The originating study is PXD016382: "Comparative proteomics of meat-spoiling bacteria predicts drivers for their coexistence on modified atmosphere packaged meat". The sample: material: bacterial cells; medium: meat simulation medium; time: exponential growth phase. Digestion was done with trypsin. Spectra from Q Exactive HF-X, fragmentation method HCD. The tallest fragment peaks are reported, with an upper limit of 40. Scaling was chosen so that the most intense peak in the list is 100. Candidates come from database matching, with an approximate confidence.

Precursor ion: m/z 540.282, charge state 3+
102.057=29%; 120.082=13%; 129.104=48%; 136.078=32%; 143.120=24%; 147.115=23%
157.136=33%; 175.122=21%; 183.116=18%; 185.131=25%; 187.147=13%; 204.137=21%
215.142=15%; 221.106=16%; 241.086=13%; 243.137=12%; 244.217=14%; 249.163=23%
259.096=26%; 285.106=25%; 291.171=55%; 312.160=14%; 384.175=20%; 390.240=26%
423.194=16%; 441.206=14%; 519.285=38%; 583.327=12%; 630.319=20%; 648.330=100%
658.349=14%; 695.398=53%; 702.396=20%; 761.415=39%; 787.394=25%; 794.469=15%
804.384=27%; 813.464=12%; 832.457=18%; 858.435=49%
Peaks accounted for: 648.330: y6, 291.171: y3, 858.435: b8, 129.104: y1-H2O, 761.415: y7, 519.285: y5, 157.136: internal AI-CO, 102.057: imm(E), 390.240: y4, 259.096: internal EE, 185.131: internal AI, 787.394: b7, 147.115: y1, 204.137: y2, 630.319: y6-H2O, 832.457: y8, 215.142: internal IE-CO, 658.349: b6, 241.086: internal EE-H2O, 243.137: internal IE
Assignment: IKADTEEAIEEVSGK
Confidence: 90%
Alternative assignments: -
Matched intensity: 61%
Bonds covered: 9 of 14
Species: Brochothrix thermosphacta
Observed mass: 1617.824 Da
Order not shown by the fragments: I1-E6